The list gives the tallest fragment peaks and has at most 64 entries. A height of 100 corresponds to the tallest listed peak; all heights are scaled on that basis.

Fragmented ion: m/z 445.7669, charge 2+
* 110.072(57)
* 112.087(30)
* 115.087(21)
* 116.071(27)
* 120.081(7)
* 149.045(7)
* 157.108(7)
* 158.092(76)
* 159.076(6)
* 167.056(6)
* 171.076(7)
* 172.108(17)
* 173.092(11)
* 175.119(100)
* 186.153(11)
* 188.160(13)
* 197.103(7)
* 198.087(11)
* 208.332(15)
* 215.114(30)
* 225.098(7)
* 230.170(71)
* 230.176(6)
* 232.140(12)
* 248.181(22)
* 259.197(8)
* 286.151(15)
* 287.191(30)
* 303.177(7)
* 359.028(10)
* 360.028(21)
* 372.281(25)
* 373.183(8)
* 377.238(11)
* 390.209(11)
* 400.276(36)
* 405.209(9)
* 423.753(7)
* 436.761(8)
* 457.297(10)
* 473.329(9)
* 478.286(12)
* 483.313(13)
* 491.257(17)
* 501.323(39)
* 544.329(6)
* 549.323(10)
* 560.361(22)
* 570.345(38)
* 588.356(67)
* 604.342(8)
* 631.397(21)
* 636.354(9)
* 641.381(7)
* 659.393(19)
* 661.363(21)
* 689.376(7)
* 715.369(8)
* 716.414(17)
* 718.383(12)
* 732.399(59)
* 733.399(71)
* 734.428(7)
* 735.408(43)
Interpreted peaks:
175.119	y1
232.140	y2
303.177	y3
390.209	y4
491.257	y5
604.342	y6
287.191	b1
400.276	b2
501.323	b3
588.356	b4
659.393	b5
716.414	b6
157.108	y1-H2O
158.092	y1-NH3
215.114	y2-NH3
286.151	y3-NH3
373.183	y4-NH3
483.313	b3-H2O
570.345	b4-H2O
641.381	b5-H2O
259.197	a1
372.281	a2
473.329	a3
560.361	a4
631.397	a5
436.761	p-H2O 2+
159.076	SA internal
112.087	Imm-R-NH3
230.170	cleaved tag
Interpretation: (tmt)-GLTSAGR
Match confidence: 99%
PTMs: a TMT 6/10/11-plex tag on the N-terminus | Chemical formula: C34[13C]4H68N11[15N]O12 | Error: +0.9 ppm | Intensity explained: 56% | Bonds covered: 6 of 6 | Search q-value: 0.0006 | Source protein: Large ribosomal subunit protein eL15 (RPL15, P61313) | Observed mass: 889.519 Da | Stretches of unproven order: none

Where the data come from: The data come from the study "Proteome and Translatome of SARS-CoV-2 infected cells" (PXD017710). The biological material was derived from Homo sapiens. Human cells were infected with SARS-CoV-2 and their proteome and translatome were profiled at 2, 6, 10 and 24 hours after infection. Samples were multiplexed with TMT labelling, with a bridge channel of control sample, and the pooled multiplex was fractionated by high-pH reversed-phase chromatography. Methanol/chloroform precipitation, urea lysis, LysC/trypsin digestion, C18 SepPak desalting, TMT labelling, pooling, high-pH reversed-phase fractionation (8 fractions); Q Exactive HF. Recorded for this sample: run type: fraction series; material: cells; fraction: 8. Digestion was done with trypsin. Recorded with HCD fragmentation (instrument: Q Exactive HF).